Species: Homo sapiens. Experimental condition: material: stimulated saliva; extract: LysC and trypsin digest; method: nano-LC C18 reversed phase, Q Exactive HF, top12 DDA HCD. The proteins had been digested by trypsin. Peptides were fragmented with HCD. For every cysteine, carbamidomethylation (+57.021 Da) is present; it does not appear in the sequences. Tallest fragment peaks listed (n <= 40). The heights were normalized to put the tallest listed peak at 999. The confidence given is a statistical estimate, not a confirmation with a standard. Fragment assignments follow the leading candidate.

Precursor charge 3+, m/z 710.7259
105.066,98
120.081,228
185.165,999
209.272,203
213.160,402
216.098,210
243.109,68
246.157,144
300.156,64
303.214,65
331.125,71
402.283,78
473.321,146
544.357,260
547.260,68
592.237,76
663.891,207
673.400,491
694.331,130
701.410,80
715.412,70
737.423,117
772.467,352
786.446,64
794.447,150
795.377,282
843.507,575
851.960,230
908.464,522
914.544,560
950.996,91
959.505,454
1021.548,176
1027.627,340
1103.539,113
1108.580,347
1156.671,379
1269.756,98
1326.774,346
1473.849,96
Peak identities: 303.214 [y2 +RK] | 402.283 [y3 +V] | 473.321 [y4 +A] | 544.357 [y5 +A] | 673.400 [y6 +E] | 772.467 [y7 +V] | 843.507 [y8 +A] | 914.544 [y9 +A] | 1027.627 [y10 +L] | 1156.671 [y11 +E] | 1269.756 [y12 +L] | 1326.774 [y13 +G] | 663.891 [y13 2+] | 1473.849 [y14 +F] | 737.423 [y14 2+] | 794.447 [y15 2+ +N] | 851.960 [y16 2+ +D] | 959.505 [y18 2+ +SQ] | 213.160 [b2 +LV] | 1103.539 [b10] | 950.996 [y18-NH3 2+] | 185.165 [a2] | 216.098 [internal SQ] | 300.156 [internal GLE] | 331.125 [internal SQD] | 120.081 [immonium F]
First choice: LVSQDNFGLELAAVEAAVRK [0.99]
Mods: none
Formula: C94H156N26O30
Intensity explained: 75%
Neutral mass: 2129.156 Da
Order taken from the database: L1-V2, S3-Q4, R19-K20